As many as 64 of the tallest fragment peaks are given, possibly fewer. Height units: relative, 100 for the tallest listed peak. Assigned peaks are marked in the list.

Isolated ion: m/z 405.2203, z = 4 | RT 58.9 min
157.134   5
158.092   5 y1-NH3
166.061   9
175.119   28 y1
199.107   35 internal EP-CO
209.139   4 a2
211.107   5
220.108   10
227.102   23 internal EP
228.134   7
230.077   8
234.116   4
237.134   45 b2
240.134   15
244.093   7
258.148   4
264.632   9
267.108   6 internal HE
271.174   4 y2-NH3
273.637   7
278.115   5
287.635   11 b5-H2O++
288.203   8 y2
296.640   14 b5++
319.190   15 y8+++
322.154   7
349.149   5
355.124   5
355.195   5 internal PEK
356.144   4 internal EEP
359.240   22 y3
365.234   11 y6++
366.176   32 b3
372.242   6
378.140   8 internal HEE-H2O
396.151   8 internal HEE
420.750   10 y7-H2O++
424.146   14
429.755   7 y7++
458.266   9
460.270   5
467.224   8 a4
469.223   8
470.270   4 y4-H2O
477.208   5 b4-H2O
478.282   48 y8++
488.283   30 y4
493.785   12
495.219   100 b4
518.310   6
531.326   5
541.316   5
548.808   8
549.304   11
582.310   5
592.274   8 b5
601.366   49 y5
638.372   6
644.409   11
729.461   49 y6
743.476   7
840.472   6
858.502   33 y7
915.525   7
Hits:
1. VHEEPAPEKLEALR [99%]
Elemental formula: C71H116N20O23
Explained intensity: 72%
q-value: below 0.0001
Protein's organism: Ruegeria pomeroyi
Neutral mass: 1616.852 Da
Further peaks fit a co-eluting peptide: VQAGDVLRVEK (3+), giving 228.134 [b2], 531.326 [y4], 644.409 [y5], 743.476 [y6], 915.525 [y8]

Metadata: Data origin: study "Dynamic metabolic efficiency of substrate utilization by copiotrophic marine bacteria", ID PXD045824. Species in the dataset: Alteromonas macleodii and Ruegeria pomeroyi DSS-3. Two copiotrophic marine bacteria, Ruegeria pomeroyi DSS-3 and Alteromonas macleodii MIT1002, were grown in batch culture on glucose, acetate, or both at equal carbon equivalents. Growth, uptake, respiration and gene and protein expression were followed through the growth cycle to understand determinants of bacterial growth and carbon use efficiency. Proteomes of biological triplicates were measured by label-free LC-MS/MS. Experimental condition: strain: DSS-3; material: cells; medium: acetate. Cleaved with trypsin. Mass spectrometer: Orbitrap Fusion.